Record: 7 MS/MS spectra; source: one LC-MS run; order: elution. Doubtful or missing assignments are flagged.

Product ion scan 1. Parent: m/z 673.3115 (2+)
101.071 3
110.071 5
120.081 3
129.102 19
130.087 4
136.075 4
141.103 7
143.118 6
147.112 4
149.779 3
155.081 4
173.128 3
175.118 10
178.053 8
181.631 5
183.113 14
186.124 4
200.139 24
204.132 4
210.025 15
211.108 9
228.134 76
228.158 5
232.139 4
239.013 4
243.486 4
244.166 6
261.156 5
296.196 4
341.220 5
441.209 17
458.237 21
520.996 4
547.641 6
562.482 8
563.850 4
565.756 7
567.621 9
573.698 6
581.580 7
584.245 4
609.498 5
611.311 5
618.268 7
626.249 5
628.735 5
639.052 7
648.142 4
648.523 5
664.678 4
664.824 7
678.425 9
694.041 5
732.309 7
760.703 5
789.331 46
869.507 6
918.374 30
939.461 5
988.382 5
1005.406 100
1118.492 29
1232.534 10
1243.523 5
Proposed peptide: INISEGNC(cam)PE(cam)R (moderate, 70%)
Fragment ions:
175.118,y1
200.139,a2
211.108,b2-NH3
228.134,b2
341.220,b3
441.209,y3-NH3
458.237,y3
618.268,y4
732.309,y5
789.331,y6
918.374,y7
988.382,y8-NH3
1005.406,y8
1118.492,y9
1232.534,y10

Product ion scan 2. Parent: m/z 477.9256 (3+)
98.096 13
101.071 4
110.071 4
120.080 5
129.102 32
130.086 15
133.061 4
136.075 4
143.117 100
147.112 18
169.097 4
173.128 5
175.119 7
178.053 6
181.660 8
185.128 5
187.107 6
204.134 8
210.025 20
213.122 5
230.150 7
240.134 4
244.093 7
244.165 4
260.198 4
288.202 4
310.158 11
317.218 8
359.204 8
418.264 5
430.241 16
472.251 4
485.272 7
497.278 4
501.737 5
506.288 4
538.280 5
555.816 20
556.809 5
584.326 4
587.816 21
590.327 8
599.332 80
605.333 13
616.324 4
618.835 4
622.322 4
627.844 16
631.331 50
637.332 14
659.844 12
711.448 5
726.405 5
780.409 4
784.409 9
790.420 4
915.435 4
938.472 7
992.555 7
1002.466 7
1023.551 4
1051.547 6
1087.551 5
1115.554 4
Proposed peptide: (cam)-ISVREPM(ox)QTGIK (moderate, 70%)
Fragment ions:
101.071,imm. Q
129.102,y1-H2O
130.086,y1-NH3
143.117,a1
147.112,y1
230.150,a2
240.134,b2-H2O
260.198,y2
317.218,y3
418.264,y4
472.251,parent-NH3+++
538.280,y9++
555.816,y10-CH4SO++
587.816,y10++
599.332,y11-CH4SO++
622.322,y11-H2O++
631.331,y11++
790.420,y7
1051.547,b9-CH4SO
1087.551,a9
1115.554,b9

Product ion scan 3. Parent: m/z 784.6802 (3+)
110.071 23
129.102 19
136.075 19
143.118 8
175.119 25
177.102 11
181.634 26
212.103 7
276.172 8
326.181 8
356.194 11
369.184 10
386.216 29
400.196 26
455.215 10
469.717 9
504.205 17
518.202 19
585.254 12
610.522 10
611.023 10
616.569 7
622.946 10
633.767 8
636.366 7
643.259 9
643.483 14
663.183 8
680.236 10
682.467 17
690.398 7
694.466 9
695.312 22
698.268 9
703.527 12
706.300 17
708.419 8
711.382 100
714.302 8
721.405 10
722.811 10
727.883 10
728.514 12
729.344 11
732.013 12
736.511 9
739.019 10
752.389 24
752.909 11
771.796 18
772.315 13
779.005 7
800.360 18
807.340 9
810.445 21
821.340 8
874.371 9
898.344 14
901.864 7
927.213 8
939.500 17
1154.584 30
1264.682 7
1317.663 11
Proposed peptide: SRSS(ph)PSTDHYSQEVPVEPNR (low, 60%); or SRS(ph)SPSTDHYSQEVPVEPNR (very low, 10%); or S(ph)RSSPSTDHYSQEVPVEPNR (very low, 10%); or SRSSPS(ph)TDHYSQEVPVEPNR (very low, 5%)
Fragment ions, taking the likeliest candidate:
110.071,imm. H
136.075,imm. Y
175.119,y1
212.103,internal-PN
356.194,y6++
369.184,y3-NH3
386.216,y3
400.196,b4-H3PO4
518.202,b9++
698.268,b12-H2O++
711.382,y6
722.811,b13-H3PO4++
771.796,b13++
779.005,parent-NH3+++
800.360,b8-H3PO4
810.445,y7
821.340,b14++
898.344,b8
939.500,y8
1154.584,y10
1317.663,y11

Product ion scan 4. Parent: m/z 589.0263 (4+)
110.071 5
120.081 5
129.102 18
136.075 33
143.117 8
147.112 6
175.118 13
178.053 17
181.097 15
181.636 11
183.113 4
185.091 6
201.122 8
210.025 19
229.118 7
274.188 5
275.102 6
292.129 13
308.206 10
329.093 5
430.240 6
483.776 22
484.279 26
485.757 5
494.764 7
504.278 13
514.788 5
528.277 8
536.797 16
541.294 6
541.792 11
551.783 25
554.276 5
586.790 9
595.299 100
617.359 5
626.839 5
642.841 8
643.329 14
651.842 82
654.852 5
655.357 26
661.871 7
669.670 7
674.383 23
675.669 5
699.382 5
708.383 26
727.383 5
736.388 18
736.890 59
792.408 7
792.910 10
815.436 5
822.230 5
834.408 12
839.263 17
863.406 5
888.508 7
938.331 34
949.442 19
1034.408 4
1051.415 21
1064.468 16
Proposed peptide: C(cam)GQ(-nh3)EEHDVLLSNEEDRKVGR (moderate, 70%)
Fragment ions:
110.071,imm. H
175.118,y1
183.113,internal-LS-H2O
201.122,internal-LS
308.206,y5++
329.093,b3
430.240,y7++
485.757,y8-H2O++
494.764,y8++
551.783,y9++
586.790,y10-NH3++
595.299,y10++
642.841,y11-H2O++
643.329,y11-NH3++
651.842,y11++
675.669,y17+++
699.382,y12-H2O++
708.383,y12++
815.436,y14++
822.230,b7-NH3
839.263,b7
938.331,b8
1051.415,b9

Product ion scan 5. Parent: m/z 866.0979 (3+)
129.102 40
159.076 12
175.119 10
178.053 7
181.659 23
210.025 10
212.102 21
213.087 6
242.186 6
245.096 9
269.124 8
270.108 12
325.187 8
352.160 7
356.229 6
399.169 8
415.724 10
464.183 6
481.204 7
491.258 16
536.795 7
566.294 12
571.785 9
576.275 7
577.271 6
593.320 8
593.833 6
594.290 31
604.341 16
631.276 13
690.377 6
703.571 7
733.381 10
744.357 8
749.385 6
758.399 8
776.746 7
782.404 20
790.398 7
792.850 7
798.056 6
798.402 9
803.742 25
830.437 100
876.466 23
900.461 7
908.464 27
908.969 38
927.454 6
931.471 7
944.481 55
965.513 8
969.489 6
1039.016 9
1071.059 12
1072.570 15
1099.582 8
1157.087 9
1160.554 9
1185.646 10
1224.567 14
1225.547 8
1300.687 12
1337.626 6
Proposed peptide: DAPN(deam)GPNLPM(ox)ATVDIKNPEITTNR selected as M+1 (low, 55%); or DAPNGPN(deam)LPM(ox)ATVDIKNPEITTNR selected as M+1 (very low, 35%)
Fragment ions, taking the likeliest candidate:
159.076,a2
175.119,y1
269.124,internal-GPN
270.108,internal-PN(deam)G
325.187,internal-PNL
356.229,internal-IKN
415.724,y7++
481.204,internal-PN(deam)GPN
491.258,y4
536.795,y9++
594.290,internal-PN(deam)GPNL
604.341,y5
631.276,internal-PM(ox)ATVD
733.381,y6
803.742,y22+++
830.437,y7
876.466,y16-CH4SO++
908.464,y16++
908.969,y16++ isotope
927.454,y8-NH3
944.481,y8
1072.570,y9
1185.646,y10
1300.687,y11

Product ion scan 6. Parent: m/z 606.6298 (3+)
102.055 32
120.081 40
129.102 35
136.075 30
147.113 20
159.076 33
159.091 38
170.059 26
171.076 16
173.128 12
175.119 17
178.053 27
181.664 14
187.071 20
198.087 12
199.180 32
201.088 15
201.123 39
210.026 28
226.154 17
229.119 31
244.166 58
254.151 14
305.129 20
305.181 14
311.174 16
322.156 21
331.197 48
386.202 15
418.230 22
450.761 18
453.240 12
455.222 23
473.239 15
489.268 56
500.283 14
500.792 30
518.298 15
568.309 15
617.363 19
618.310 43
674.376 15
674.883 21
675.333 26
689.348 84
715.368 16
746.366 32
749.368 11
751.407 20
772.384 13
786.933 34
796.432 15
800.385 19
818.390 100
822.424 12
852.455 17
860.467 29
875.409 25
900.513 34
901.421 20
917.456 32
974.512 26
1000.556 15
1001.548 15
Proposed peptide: (cam)-ASLGSLEGEVEAEASSPK (moderate, 70%)
Fragment ions:
102.055,imm. E
129.102,y1-H2O
147.113,y1
198.087,b2-H2O
226.154,y2-H2O
244.166,y2
311.174,b3-H2O
331.197,y3
386.202,b4
418.230,y4
455.222,b5-H2O
473.239,b5
489.268,y5
568.309,b6-H2O
618.310,y6
689.348,y7
715.368,b7
772.384,b8
800.385,y8-H2O
818.390,y8
901.421,b9
917.456,y9

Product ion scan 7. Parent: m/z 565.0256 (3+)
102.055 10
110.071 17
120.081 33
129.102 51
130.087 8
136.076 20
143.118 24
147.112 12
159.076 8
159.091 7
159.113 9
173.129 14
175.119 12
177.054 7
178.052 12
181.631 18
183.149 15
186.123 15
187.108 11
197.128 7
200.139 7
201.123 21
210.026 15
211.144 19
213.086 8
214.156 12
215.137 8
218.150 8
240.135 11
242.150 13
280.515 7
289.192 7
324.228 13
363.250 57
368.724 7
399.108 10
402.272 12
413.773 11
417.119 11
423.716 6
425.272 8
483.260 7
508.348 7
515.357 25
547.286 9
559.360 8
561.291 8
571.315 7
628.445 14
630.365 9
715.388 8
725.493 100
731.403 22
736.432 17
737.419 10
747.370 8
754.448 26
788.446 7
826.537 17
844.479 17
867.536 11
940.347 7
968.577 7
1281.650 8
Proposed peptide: (cam)-LAKPLSSLTPLILAAK (moderate, 65%); or (cam)-LAKPLSSLTPLIIAAK (very low, 5%)
Fragment ions, taking the likeliest candidate:
129.102,y1-H2O
130.087,y1-NH3
143.118,a1
147.112,y1
183.149,internal-PL-CO
197.128,internal-LT-H2O
200.139,y2-H2O
201.123,y2-NH3
211.144,internal-PL
214.156,a2
215.137,internal-LT
218.150,y2
242.150,b2
324.228,internal-PLI
363.250,y7++
368.724,b7-H2O++
402.272,y4
413.773,y8++
508.348,internal-PLILA
515.357,y5
628.445,y6
725.493,y7
736.432,b7-H2O
737.419,b7-NH3
754.448,b7
826.537,y8
867.536,b8
968.577,b9

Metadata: The material is from Mus musculus. Sample details: material: keratinocytes; genotype: Cre-inducible TurboID-MAP3K1 transgenic. The protease here was trypsin. Run on Orbitrap Eclipse, fragmented with HCD.